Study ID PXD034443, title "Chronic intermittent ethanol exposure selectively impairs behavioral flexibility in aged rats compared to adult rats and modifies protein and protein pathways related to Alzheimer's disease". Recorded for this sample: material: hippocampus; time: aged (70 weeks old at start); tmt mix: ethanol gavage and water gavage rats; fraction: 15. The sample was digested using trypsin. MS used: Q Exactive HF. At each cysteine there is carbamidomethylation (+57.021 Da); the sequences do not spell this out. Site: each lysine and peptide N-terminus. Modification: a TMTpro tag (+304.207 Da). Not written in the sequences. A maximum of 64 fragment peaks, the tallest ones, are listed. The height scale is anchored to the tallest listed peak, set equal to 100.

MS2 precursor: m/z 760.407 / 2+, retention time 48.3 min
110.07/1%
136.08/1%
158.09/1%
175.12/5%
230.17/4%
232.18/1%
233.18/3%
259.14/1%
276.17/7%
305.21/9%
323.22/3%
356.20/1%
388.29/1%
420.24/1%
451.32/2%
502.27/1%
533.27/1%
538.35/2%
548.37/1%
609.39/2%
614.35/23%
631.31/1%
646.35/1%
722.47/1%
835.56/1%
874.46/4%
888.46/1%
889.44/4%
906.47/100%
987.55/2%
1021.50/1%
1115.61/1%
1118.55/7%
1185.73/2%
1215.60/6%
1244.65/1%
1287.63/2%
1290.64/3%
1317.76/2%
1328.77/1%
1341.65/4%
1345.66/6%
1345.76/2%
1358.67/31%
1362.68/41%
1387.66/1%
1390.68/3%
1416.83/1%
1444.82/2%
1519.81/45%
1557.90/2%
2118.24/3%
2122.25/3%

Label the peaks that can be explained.
y1 (175.12) | y2 (276.17) | y4 (533.27) | y5 (646.35) | y7 (906.47) | y8 (1021.50) | y9 (1118.55) | b3 (614.35) | b5 (874.46) | b6 (987.55) | b7 (1115.61) | b8 (1244.65) | y1-NH3 (158.09) | y2-NH3 (259.14) | y7-H2O (888.46) | y7-NH3 (889.44) | prec (1519.81) | internal PYLQ (502.27) | internal PYLQE (631.31) | imm(Y) (136.08) | whole tag (305.21)

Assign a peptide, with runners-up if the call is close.
* PPDPYLQETR	99%

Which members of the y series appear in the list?
y1, y2, y4, y5, y7, y8 and y9.